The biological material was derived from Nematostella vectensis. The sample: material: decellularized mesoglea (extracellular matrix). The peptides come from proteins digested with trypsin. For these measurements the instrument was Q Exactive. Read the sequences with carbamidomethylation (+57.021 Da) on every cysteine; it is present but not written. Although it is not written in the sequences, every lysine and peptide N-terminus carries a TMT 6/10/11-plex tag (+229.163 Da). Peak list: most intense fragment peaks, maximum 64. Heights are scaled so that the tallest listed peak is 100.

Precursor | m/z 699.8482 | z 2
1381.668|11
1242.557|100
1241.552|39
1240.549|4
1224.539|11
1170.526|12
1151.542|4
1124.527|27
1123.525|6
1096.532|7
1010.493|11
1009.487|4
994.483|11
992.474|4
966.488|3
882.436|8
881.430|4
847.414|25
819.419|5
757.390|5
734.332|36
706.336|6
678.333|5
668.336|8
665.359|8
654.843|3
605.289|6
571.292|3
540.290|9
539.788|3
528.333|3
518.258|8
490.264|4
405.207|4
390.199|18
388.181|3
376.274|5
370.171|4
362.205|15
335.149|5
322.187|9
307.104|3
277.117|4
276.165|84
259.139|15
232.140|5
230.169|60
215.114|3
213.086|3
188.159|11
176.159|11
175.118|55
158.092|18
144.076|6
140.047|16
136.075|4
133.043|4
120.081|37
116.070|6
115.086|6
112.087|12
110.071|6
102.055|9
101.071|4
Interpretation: CQSELFETR (prob. 0.99)
PTMs: only the fixed ones
Calculated mass: 1397.6812 Da
Error: +0.5 ppm
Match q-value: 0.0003
Protein: Golgi apparatus protein 1 (NEMVEDRAFT_v1g81294, A7RHA9)
Protein positions: 311-319
Residues whose order the peaks leave open: none
Fragment annotation:
101.071 immonium Q
102.055 immonium E
112.087 immonium R-NH3
120.081 immonium F
133.043 immonium C(cam)
158.092 y_1-NH3
175.118 y_1
230.169 intact tag
259.139 y_2-NH3
276.165 y_2
277.117 internal FE
362.205 a_1
388.181 y_3-NH3
390.199 b_1
405.207 y_3
490.264 a_2
518.258 b_2
605.289 b_3
665.359 y_5
706.336 a_4
734.332 b_4
819.419 a_5
847.414 b_5
881.430 y_7
966.488 a_6
994.483 b_6
1009.487 y_8
1123.525 b_7